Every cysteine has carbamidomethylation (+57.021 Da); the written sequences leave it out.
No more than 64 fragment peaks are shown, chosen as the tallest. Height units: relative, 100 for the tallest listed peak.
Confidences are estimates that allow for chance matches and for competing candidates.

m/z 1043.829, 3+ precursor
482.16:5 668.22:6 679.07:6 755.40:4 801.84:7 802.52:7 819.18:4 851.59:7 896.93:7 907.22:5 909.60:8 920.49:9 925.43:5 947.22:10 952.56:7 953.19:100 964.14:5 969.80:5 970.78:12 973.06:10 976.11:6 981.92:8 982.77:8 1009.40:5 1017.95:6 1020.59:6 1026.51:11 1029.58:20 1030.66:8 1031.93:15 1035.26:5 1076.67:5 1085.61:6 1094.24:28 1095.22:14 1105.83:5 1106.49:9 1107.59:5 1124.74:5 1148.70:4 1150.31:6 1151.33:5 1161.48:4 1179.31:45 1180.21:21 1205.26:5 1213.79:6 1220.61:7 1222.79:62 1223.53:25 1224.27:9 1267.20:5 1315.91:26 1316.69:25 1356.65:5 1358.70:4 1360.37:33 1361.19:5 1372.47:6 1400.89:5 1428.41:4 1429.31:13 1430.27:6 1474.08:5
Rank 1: EGSPEWSGIELQDVFVHIADSSDIWQGK
Match confidence: 0.99
Mods: none | Elemental formula: C140H205N35O47 | Matched intensity: 47% | Backbone bonds with an ion: 12 of 27 | Order not shown by the fragments: E1-S3, P4-E5, G8-I9, Q12-D13, F15-V16, H17-I18, A19-D20, S21-K28
Fragment assignments:
mz,ion
920.49,y8
1106.49,y10
1356.65,y12
801.84,y14++
851.59,y15++
973.06,y17++
1029.58,y18++
1094.24,y19++
1179.31,y21++
1222.79,y22++
1315.91,y23++
953.19,y25+++
482.16,b5-H2O
668.22,b6-H2O
925.43,b9-H2O
1107.59,y10 isotope

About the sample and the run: Organism(s): Magallana gigas. Sample details: material: gill mitochondria; extract: phosphoprotein-enriched mitochondrial proteins. Protein digestion was performed with trypsin. The fragment scans are low resolution (about ±0.5 m/z).